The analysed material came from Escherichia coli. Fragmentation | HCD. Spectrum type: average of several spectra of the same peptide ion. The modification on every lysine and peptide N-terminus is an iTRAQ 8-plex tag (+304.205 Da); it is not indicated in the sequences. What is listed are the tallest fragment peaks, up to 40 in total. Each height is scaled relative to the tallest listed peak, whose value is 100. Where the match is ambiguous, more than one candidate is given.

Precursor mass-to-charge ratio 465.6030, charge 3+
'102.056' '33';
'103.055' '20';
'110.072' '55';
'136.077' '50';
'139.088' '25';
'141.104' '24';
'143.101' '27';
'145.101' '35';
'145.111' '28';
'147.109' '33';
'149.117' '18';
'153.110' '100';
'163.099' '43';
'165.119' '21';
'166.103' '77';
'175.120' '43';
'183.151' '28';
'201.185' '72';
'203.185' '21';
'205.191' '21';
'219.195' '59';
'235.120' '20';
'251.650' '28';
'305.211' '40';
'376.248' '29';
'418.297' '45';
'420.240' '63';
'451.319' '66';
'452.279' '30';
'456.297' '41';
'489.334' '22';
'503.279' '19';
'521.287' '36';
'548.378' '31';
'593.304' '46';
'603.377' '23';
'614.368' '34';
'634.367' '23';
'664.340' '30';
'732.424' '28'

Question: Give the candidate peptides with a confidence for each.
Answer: {"DTLFSAPIAR": "very high, 99%"}

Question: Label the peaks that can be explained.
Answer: 175.120 [y(1)], 305.211 [intact tag], 420.240 [b(1)], 456.297 [y(4)], 503.279 [b(2)-H2O], 521.287 [b(2)], 614.368 [y(6)], 634.367 [b(3)]

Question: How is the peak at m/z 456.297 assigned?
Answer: mz=456.297; ion=y(4); description=the last 4 residues (PIAR), charge 1+

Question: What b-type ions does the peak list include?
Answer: b1, b2 and b3.

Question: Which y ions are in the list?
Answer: y1, y4 and y6.